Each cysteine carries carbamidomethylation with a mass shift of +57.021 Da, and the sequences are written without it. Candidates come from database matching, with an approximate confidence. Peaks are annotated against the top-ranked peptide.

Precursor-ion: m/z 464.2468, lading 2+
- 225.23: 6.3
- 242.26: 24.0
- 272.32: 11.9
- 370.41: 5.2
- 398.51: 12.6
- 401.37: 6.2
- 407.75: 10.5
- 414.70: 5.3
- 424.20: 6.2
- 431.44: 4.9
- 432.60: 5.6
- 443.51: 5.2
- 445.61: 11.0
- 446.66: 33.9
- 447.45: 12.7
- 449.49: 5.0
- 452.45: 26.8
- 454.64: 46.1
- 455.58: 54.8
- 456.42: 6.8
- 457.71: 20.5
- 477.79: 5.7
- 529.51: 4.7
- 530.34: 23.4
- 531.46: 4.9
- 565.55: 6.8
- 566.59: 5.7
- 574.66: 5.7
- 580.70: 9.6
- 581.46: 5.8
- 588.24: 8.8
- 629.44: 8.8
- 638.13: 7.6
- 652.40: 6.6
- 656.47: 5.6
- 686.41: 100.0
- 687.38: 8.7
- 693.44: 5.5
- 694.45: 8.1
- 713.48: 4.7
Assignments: 272.32 y2 +PR; 401.37 y3 +E; 530.34 y4 +E; 629.44 y5 +V; 686.41 y6 +G; 407.75 y7²⁺ +Q; 242.26 b2 +LQ; 656.47 b6; 225.23 b2-NH3; 455.58 parent-H2O²⁺; 531.46 y4 iso1; 687.38 y6 iso1
Interpretation: LQGVEEPR
Conf.: 99%
PTMs: none
Elemental formula: C39H66N12O14
Precursor error: -3.3 ppm
Share of listed intensity explained: 47%
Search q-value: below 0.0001
Precursor neutral mass: 926.479 Da

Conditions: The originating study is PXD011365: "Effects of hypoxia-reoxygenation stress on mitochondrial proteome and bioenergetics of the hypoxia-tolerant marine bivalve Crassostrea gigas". The sample comes from Magallana gigas. Sample details: material: gill mitochondria; extract: phosphoprotein-enriched mitochondrial proteins. For digestion, trypsin was used. MS2 resolution: low (0.5 m/z tolerance).